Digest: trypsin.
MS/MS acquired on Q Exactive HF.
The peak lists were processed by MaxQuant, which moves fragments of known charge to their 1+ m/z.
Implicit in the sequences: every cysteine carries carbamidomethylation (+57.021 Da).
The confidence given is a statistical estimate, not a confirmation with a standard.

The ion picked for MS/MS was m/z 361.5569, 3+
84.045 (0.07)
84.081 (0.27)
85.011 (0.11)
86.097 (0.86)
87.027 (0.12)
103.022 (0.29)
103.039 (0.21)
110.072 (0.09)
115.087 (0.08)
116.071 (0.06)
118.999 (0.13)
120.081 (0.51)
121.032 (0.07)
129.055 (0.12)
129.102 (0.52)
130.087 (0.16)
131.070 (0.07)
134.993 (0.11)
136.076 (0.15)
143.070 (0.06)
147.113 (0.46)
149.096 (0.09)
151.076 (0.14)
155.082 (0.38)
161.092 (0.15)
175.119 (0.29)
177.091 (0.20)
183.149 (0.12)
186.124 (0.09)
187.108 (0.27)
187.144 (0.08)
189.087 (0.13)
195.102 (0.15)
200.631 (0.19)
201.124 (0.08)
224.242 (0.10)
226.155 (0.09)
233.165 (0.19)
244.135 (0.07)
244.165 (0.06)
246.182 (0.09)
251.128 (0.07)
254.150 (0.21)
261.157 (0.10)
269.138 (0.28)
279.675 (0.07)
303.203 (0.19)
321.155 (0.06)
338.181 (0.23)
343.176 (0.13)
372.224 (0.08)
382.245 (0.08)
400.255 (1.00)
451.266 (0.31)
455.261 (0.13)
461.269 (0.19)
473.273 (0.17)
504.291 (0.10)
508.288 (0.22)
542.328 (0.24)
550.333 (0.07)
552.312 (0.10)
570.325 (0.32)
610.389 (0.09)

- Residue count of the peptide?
  Its length is 11 residues.

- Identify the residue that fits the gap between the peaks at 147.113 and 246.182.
  A residue mass of 99.068, that of valine (V), matches the observed gap of 99.069.

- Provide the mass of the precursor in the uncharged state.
  Subtract 1.00728 from the m/z and multiply the result by 3: 1081.649 Da.

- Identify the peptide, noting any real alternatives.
  1. TSGKVPIPGVK (almost certain)

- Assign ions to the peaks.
  84.081 -> imm. K-17; 86.097 -> imm. L/I; 129.102 -> y1-18; 130.087 -> y1-17; 147.113 -> y1; 161.092 -> a2; 189.087 -> b2; 200.631 -> y4^2; 246.182 -> y2; 254.150 -> int PGV; 303.203 -> y3; 372.224 -> int SGKV; 382.245 -> y4-18; 400.255 -> y4; 455.261 -> b5-18; 473.273 -> b5; 542.328 -> a6; 552.312 -> b6-18; 570.325 -> b6; 610.389 -> y6